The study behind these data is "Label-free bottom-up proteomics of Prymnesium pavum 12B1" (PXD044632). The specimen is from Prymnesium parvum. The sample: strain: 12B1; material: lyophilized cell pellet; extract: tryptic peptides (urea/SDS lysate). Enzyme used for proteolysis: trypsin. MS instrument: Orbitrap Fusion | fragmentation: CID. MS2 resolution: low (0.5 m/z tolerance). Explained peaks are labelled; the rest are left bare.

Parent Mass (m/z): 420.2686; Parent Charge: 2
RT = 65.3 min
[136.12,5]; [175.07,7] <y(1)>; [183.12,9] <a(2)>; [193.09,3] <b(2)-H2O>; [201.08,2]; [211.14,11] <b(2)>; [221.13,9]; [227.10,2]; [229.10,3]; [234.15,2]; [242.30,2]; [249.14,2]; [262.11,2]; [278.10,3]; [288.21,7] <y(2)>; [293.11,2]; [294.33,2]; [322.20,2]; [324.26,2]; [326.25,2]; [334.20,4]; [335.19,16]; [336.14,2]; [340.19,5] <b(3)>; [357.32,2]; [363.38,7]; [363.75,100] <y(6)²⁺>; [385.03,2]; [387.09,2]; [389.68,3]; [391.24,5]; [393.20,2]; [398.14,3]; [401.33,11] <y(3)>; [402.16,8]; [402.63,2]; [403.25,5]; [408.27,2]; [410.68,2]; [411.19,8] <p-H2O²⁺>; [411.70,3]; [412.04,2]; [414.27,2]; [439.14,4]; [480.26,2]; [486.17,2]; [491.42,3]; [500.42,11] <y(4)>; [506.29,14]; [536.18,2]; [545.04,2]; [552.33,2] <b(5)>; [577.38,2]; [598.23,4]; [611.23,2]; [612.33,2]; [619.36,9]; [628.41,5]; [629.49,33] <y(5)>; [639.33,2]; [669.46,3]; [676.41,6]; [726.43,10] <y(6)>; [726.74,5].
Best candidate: LPEVIIR
Conf.: almost certain
Monoisotopic mass: 838.5276 Da; Mass error: -5.9 ppm; Intensity explained: 54%; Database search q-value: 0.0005; Protein: Sm domain-containing protein (AB1Y20_013565, A0AB34II40); Protein's organism: Prymnesium parvum